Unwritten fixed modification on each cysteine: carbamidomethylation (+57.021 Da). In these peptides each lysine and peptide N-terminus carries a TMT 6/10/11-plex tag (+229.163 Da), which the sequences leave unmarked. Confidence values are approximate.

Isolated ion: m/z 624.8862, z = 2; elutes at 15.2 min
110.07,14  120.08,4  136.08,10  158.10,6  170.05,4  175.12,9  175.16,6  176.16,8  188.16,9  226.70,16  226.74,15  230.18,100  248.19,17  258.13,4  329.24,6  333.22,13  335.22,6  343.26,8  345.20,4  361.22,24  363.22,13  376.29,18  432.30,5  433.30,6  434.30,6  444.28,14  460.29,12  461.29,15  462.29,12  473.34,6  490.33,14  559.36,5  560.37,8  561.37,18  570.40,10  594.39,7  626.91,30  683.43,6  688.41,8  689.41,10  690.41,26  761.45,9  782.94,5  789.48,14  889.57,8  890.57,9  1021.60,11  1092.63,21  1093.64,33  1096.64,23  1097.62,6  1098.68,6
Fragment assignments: y1 376.29, y2 433.30, y3 490.33, y4 561.37, y5 690.41, y6 789.48, b1 361.22, b2 460.29, b3 559.36, b4 688.41, a1 333.22, a2 432.30, cleaved tag 230.18
Candidate: MVVEAGGK (confident)
Precursor mass error: +21.2 ppm
Share of listed intensity explained: 39%
Bonds covered: 7 of 7
Peptide ends: one end was not made by the enzyme

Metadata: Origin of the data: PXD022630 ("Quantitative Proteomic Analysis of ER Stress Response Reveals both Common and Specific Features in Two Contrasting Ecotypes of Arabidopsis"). The biological source of the sample is Arabidopsis thaliana. Sample conditions: material: whole seedlings. Digestion: trypsin. Fragmentation: HCD; instrument: Q Exactive.